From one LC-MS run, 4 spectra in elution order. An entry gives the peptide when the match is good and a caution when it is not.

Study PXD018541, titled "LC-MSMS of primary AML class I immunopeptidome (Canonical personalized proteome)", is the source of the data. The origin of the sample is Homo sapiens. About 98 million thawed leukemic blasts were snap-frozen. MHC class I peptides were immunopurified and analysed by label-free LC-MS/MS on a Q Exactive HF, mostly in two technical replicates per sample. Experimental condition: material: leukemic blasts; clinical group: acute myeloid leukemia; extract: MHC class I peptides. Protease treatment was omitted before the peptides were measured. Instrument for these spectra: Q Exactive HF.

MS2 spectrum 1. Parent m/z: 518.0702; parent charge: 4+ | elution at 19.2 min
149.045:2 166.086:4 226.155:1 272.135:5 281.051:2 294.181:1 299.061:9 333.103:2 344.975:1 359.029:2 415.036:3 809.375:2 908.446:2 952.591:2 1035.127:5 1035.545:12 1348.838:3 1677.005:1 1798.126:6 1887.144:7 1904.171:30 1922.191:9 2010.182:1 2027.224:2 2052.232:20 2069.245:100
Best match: RDPALKRKARREAKVKF (prob. 90%)
Bonds covered: 5 of 16; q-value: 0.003; Order not fixed by the main ion series: R1-D2, P3-R11, E12-K14
Fragment ions:
- 166.086: y1
- 272.135: b2
- 294.181: y2
- 952.591: b16++
- 1035.127: parent++
- 1348.838: b11
- 1677.005: b14
- 1798.126: y15
- 1887.144: b16-NH3
- 1904.171: b16
- 2069.245: parent

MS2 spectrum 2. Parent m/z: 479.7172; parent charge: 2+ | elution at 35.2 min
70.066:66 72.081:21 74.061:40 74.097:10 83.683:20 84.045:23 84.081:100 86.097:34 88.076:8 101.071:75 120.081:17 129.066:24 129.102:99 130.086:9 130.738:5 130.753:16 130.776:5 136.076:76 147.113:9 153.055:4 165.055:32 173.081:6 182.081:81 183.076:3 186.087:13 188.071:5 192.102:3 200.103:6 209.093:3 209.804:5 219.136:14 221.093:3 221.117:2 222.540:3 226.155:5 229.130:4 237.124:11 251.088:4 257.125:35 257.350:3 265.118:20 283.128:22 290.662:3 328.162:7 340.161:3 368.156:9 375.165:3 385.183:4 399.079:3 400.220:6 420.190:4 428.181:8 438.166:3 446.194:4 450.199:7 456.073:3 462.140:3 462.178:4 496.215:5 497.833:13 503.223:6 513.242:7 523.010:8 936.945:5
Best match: GAQAGQYTY (prob. 99%)
Bonds covered: 7 of 8; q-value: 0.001; Order not fixed by the main ion series: G1-A2
Fragment ions:
- 74.061: immonium T
- 84.045: immonium Q-NH3
- 101.071: a2
- 129.066: b2
- 136.076: immonium Y
- 182.081: y1
- 229.130: a3
- 257.125: b3
- 265.118: y2-H2O
- 283.128: y2
- 328.162: b4
- 368.156: b5-NH3
- 385.183: b5
- 420.190: int AGQY
- 428.181: y3-H2O
- 446.194: y3
- 450.199: int GQYT
- 496.215: b6-NH3
- 513.242: b6

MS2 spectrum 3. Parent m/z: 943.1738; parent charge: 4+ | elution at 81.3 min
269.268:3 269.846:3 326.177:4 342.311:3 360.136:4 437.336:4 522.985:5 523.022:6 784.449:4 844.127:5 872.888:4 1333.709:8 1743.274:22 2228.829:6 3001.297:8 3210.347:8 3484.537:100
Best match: no confident match

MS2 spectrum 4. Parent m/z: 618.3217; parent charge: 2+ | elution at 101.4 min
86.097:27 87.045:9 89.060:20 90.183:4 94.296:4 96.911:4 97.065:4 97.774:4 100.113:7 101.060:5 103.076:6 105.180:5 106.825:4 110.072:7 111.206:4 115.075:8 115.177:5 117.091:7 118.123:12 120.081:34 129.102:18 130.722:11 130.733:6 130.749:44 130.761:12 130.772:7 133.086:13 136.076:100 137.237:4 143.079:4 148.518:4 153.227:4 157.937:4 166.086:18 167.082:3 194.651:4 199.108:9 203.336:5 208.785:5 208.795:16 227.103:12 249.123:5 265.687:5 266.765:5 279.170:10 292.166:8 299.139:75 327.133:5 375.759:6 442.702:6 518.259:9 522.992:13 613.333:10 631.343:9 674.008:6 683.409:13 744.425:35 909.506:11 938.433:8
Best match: YYPEYKLLF (prob. 40%)
Fragment ions:
- 86.097: immonium L/I
- 120.081: immonium F
- 136.076: immonium Y
- 166.086: y1
- 199.108: int PE-CO
- 227.103: int PE
- 279.170: y2
- 292.166: int YK
- 299.139: a2
- 327.133: b2
- 518.259: int PEYK
- 631.343: int PEYKL
- 683.409: y5
- 744.425: int PEYKLL
- 909.506: y7